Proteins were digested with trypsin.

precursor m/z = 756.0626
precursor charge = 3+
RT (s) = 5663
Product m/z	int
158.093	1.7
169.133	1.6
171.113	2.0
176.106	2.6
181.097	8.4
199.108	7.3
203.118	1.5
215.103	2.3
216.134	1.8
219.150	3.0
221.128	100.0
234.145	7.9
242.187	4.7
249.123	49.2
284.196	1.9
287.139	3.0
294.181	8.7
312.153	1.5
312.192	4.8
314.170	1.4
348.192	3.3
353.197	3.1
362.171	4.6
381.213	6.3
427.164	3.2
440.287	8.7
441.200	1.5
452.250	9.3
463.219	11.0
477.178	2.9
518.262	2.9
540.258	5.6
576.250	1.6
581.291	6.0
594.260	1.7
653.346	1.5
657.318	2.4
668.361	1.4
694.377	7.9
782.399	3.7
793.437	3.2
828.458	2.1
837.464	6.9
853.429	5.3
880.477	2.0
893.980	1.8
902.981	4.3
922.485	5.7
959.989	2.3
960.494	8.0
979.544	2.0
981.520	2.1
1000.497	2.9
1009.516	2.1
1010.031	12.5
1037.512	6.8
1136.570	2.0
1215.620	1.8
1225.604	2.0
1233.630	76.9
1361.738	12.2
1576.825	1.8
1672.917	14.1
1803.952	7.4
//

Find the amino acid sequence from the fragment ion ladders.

Neutral mass 2265.166 Da (precursor m/z 756.0626, 3+).

Start at 19.018 (water plus a proton) and follow the y series from the C-terminus:
y2 234.145: +215.127 = a mass that would fit K + S
y3 381.213: +147.068 = F
y4 452.250: +71.037 = A
y5 581.291: +129.041 = E
y6 694.377: +113.086 = L/I
y7 793.437: +99.060 = V
y8 922.485: +129.048 = E
y9 1037.512: +115.027 = D
y10 1136.570: +99.058 = V
y11 1233.630: +97.060 = P
y12 1361.738: +128.108 = K
y 1672.917: +311.179 = residues not identified by this step
y 1803.952: +131.035 = M
Difference between MH+ and the last y ion: 462.22 = residues not identified by this step

Starting from a proton (1.007), the b series reads from the N-terminus:
b2 249.123: +248.116 = a mass that would fit F + T
b3 348.192: +99.069 = V
b4 463.219: +115.027 = D
b5 594.260: +131.041 = M

Putting the steps together: [248.116]VDM[311.179]KPVDEVLEAF[215.127]. This is not a full sequence. L stands for leucine or isoleucine, which have the same mass.

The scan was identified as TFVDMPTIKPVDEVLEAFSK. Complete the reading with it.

TF weighs 248.116, for the gap of 248.116.
PTI weighs 311.185, for the gap of 311.179.
SK weighs 215.127, for the gap of 215.127.
The whole peptide comes to 2265.160 Da, against 2265.166 measured.

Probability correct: 99%
Peak identities:
* 234.145 = y2
* 381.213 = y3
* 452.250 = y4
* 581.291 = y5
* 694.377 = y6
* 793.437 = y7
* 922.485 = y8
* 1037.512 = y9
* 1136.570 = y10
* 1233.630 = y11
* 1361.738 = y12
* 1672.917 = y15
* 1803.952 = y16
* 959.989 = y17^2
* 1009.516 = y18^2
* 249.123 = b2
* 348.192 = b3
* 463.219 = b4
* 594.260 = b5
* 216.134 = y2-H2O
* 1215.620 = y11-H2O
* 576.250 = b5-H2O
* 221.128 = a2
* 171.113 = internal-PT-CO
* 181.097 = internal-PT-H2O
* 199.108 = internal-PT
* 215.103 = internal-VD
* 242.187 = internal-IK
* 294.181 = internal-PTI-H2O
* 312.153 = internal-PVD
* 312.192 = internal-PTI
* 314.170 = internal-LEA
* 362.171 = internal-FVD
* 440.287 = internal-PTIK
* 441.200 = internal-PVDE
* 653.346 = internal-PVDEVL